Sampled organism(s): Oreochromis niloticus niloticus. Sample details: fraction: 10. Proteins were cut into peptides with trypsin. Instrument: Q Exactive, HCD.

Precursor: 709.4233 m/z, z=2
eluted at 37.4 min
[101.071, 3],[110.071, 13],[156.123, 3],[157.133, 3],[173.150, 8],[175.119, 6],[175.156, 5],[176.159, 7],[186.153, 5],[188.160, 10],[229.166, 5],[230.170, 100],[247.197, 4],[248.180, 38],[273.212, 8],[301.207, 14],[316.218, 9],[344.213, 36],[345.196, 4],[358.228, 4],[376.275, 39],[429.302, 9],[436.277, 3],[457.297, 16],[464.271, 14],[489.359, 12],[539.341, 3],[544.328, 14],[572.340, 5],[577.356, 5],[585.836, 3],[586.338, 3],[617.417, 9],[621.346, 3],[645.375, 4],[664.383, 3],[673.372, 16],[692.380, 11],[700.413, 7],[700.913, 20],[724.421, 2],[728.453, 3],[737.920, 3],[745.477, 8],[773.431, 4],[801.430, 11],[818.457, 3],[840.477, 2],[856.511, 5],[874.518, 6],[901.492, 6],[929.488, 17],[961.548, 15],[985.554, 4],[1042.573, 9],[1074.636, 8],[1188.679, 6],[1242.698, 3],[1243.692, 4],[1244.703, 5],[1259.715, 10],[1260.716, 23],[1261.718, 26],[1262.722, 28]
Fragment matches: 376.275 y1 | 489.359 y2 | 617.417 y3 | 745.477 y4 | 874.518 y5 | 961.548 y6 | 1074.636 y7 | 344.213 b1 | 457.297 b2 | 544.328 b3 | 673.372 b4 | 801.430 b5 | 929.488 b6 | 1042.573 b7 | 728.453 y4-NH3 | 856.511 y5-H2O | 316.218 a1 | 429.302 a2 | 645.375 a4 | 773.431 a5 | 901.492 a6 | 700.413 prec-H2O++ | 700.913 prec-NH3++ | 101.071 imm. Q | 230.170 cleaved tag
Suggested sequence: (tmt)-NLSEQQIK(tmt)
Assignment confidence: 0.99
Modified residues: a TMT 6/10/11-plex tag on the N-terminus and a TMT 6/10/11-plex tag on K8
Formula: C56[13C]8H110N14[15N]2O19
Calculated mass: 1416.8342 Da
Error: -1.5 ppm
Matched intensity: 56%
Stretches of unproven order: none